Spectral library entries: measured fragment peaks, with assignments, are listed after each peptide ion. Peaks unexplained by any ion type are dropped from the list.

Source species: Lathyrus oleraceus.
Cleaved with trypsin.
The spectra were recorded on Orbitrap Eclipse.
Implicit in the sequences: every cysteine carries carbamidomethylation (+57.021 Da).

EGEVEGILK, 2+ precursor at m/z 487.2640
84.044,40 <Imm-E-H2O>
84.081,14 <Imm-K-NH3>
86.096,30 <Imm-L/I>
102.055,36 <a1+>
129.102,25 <y1-H2O+>
130.086,25 <y1-NH3+>
143.118,5 <internal-GI-CO>
147.113,42 <y1+>
159.076,6 <a2+>
169.061,32 <b2-H2O+>
171.113,3 <internal-GI>
187.072,16 <b2+>
201.124,9 <internal-EV-CO>
211.107,4 <internal-EV-H2O>
229.119,13 <internal-EV>
242.187,8 <y2-H2O+>
260.197,56 <y2+>
282.146,3 <internal-EGI-H2O>
286.141,12 <internal-GEV>
298.104,32 <b3-H2O+>
300.156,15 <internal-EGI>
316.114,6 <b3+>
373.282,5 <y3+>
397.172,18 <b4-H2O+>
399.224,6 <internal-VEGI>
413.240,5 <internal-EGIL>
415.183,3 <b4+>
430.303,81 <y4+>
526.216,4 <b5-H2O+>
541.335,28 <y5-H2O+>
559.345,100 <y5+>
583.236,7 <b6-H2O+>
658.413,51 <y6+>
769.444,7 <y7-H2O+>
787.454,11 <y7+>
844.475,11 <y8+>
Match confidence: very strong